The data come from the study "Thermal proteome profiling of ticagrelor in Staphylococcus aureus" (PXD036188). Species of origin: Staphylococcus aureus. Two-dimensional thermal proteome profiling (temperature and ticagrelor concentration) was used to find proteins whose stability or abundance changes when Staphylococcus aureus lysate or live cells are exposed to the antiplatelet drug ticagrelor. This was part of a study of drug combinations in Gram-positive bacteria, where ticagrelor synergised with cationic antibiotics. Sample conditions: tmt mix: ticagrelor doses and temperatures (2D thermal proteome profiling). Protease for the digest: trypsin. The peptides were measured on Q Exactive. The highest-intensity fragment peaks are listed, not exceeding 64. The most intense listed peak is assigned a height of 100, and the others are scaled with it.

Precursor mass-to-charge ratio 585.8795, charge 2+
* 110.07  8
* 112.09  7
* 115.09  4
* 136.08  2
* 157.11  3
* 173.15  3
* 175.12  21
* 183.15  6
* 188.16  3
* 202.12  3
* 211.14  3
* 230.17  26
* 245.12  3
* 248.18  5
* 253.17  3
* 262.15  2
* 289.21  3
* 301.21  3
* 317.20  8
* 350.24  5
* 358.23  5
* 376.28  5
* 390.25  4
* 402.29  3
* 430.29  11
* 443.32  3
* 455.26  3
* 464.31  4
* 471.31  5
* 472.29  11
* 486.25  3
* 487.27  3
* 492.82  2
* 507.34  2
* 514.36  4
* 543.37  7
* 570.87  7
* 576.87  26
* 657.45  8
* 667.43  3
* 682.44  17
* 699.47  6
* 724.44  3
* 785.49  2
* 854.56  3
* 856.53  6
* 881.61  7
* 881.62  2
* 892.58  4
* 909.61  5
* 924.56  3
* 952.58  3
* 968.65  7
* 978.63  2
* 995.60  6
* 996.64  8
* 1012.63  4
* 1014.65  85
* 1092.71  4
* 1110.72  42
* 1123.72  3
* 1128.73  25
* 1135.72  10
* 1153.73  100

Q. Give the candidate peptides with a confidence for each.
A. [+229.1629]-SIIRPISR
Reliability: confident

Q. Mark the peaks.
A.
m/z 112.09: imm R-NH3
m/z 157.11: y1-H2O
m/z 175.12: y1
m/z 230.17: intact tag
m/z 245.12: y2-NH3
m/z 262.15: y2
m/z 289.21: a1
m/z 317.20: b1
m/z 350.24: b4²⁺
m/z 390.25: b5-NH3²⁺
m/z 402.29: a2
m/z 430.29: b2
m/z 455.26: y4-NH3
m/z 472.29: y4
m/z 543.37: b3
m/z 576.87: p-H2O²⁺
m/z 682.44: b4-NH3
m/z 699.47: b4
m/z 724.44: y6-NH3
m/z 854.56: y7
m/z 881.61: a6
m/z 892.58: b6-NH3
m/z 909.61: b6
m/z 968.65: a7
m/z 978.63: b7-H2O
m/z 996.64: b7